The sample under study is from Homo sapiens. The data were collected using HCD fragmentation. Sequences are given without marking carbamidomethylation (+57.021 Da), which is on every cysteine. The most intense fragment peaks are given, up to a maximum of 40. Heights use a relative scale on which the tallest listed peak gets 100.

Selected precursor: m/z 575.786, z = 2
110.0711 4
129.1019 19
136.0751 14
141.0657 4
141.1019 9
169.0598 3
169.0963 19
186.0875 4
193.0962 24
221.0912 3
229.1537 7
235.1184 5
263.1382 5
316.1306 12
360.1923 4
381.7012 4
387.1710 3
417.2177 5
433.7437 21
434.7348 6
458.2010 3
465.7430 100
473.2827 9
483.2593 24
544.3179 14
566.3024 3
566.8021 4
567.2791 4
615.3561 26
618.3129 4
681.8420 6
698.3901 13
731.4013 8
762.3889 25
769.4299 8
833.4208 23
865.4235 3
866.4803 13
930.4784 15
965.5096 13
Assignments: 360.1923: y3 | 473.2827: y4 | 544.3179: y5 | 615.3561: y6 | 762.3889: y7 | 381.7012: y7 2+ | 833.4208: y8 | 417.2177: y8 2+ | 930.4784: y9 | 465.7430: y9 2+ | 221.0912: b2 | 698.3901: y7-CH4SO | 769.4299: y8-CH4SO | 866.4803: y9-CH4SO | 433.7437: y9-CH4SO 2+ | 193.0962: a2 | 567.2791: precursor-NH3 2+ | 141.1019: PA-CO internal | 169.0963: PA internal | 186.0875: NA internal | 316.1306: PAM(ox) internal | 387.1710: PAM(ox)A internal | 136.0751: imm Y
Call: GYPAM(ox)AAINAR
Reliability: almost certain
Mods: oxidation on M5
Chemical formula: C49H79N15O15S
Matched intensity: 75%
Protein match: Protein disulfide-isomerase A6 (PDIA6, Q15084)
Position in protein: 355-365
Neutral mass: 1149.557 Da
Stretches of unproven order: G1-Y2, N9-R11